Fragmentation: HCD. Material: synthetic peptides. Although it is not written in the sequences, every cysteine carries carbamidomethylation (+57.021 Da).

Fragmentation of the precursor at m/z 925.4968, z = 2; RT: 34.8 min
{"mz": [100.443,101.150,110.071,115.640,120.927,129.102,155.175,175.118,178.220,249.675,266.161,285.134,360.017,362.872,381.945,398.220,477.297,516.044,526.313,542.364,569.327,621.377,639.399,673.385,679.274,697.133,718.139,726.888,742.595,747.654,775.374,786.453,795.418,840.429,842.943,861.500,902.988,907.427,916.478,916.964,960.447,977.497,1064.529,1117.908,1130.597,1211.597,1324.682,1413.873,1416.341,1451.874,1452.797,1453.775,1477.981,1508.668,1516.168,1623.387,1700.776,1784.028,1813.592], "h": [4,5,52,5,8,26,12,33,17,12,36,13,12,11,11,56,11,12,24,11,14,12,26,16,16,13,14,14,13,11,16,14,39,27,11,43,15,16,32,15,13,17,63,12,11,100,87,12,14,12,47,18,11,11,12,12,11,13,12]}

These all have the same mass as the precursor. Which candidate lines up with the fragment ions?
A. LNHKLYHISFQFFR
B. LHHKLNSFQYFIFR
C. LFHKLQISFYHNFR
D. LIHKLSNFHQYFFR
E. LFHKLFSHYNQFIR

LFHKLFSHYNQFIR, listed as E. How many b and y ions match? 1 for A, 1 for B, 9 for C, 1 for D and 12 for E.

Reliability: 99%
Fragment ions:
175.118,y1
840.429,y6
977.497,y7
1064.529,y8
1211.597,y9
1324.682,y10
1452.797,y11
726.888,y11(2+)
795.418,y12(2+)
398.220,b3
526.313,b4
639.399,b5
916.478,parent-H2O(2+)
266.161,internal-HK
285.134,internal-FH
110.071,immonium H